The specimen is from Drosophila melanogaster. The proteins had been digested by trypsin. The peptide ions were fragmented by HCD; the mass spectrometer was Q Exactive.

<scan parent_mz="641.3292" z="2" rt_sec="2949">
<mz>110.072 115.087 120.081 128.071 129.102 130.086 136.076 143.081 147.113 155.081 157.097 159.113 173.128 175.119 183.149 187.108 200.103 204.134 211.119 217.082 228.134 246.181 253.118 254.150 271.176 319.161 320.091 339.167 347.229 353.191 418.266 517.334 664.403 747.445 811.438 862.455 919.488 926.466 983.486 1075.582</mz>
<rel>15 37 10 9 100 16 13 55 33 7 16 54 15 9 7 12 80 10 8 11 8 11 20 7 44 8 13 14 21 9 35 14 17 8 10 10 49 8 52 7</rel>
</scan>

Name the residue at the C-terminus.
Lysine (K)

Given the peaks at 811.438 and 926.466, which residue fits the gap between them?
The gap amounts to 115.028; the matching residue is aspartate (D) at residue mass 115.027.

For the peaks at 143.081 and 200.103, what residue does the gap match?
The difference is 57.022, which corresponds to glycine (G), residue mass 57.021.

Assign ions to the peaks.
y1+ 147.11, y2+ 246.18, y3+ 347.23, y4+ 418.27, y5+ 517.33, y6+ 664.40, y7+ 811.44, y8+ 926.47, y9+ 983.49, b2+ 143.08, b3+ 200.10, y1-H2O+ 129.10, y1-NH3+ 130.09, y7-CH4SO+ 747.45, y9-CH4SO+ 919.49, y11-CH4SO+ 1075.58, a2+ 115.09, internal GV 157.10, internal AGV 228.13, internal GDM[+15.9949] 320.09, F immonium 120.08

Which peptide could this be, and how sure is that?
1. AAGVGDM[+15.9949]FVATVK: very high

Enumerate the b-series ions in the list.
b2 and b3.

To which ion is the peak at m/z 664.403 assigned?
m/z 664.403 corresponds to y6+, i.e. the last 6 residues (FVATVK), charge 1+.

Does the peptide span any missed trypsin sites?
Zero missed sites.